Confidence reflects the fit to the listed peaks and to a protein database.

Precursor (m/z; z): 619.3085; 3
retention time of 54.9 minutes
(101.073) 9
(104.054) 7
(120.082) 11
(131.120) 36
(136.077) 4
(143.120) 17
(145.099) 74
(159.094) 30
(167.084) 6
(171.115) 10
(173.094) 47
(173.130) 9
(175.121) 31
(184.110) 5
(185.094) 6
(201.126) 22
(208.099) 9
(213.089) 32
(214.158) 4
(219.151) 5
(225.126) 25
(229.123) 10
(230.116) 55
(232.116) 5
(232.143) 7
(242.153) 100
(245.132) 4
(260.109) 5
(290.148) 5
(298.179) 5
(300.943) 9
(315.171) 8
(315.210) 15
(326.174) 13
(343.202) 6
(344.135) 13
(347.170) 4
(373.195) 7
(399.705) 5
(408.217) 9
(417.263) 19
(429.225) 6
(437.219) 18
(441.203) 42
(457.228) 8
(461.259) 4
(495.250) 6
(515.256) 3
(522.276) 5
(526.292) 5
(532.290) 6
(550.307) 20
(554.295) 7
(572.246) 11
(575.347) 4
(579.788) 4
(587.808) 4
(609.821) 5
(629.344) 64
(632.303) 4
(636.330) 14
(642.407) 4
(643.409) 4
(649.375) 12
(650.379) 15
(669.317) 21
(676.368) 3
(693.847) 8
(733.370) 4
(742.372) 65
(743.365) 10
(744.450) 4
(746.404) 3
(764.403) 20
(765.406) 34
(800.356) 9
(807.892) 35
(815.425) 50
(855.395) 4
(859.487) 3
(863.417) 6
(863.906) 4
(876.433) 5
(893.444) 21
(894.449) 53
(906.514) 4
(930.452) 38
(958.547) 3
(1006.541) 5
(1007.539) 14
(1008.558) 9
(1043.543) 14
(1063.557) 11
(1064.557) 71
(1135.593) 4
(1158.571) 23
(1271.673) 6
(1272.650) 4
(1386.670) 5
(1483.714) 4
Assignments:
m/z 101.073: imm. Q
m/z 104.054: imm. M
m/z 159.094: imm. W
m/z 175.121: y1
m/z 214.158: a2
m/z 225.126: b2-17
m/z 242.153: b2
m/z 326.174: internal PDI
m/z 373.195: b3
m/z 399.705: y6-17(2+)
m/z 408.217: y6(2+)
m/z 417.263: y3
m/z 441.203: internal PDID
m/z 495.250: y12(3+)
m/z 522.276: y8(2+)
m/z 532.290: y4
m/z 579.788: y9(2+)
m/z 629.344: y5
m/z 636.330: y10(2+)
m/z 669.317: internal PDIDID
m/z 693.847: y11(2+)
m/z 733.370: y12-18(2+)
m/z 742.372: y12(2+)
m/z 807.892: y13(2+)
m/z 815.425: y6
m/z 863.417: y14-17(2+)
m/z 930.452: y7
m/z 1043.543: y8
m/z 1158.571: y9
m/z 1386.670: y11
Rank 1: IQMPDIDIDWPDNKR
Posterior probability: 90%
Calculated mass: 1854.8934 Da | Error: +5.5 ppm | Explained intensity: 43% | Cleavages seen: 12 of 14 | Residues whose order the peaks leave open: I1-Q2, N13-K14
Probable second peptide in the scan: TAGLEDVIFDR [z=2] - b2 173.094, b3 230.116, y2 290.148, b4 343.202, y3 437.219, y4 550.307, y5 649.375, y6 764.403, y7 893.444, y9 1063.557

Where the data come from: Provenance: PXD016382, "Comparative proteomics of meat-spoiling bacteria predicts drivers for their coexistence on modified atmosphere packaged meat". The peptides come from proteins digested with trypsin. Spectra from Q Exactive HF-X, fragmentation method HCD.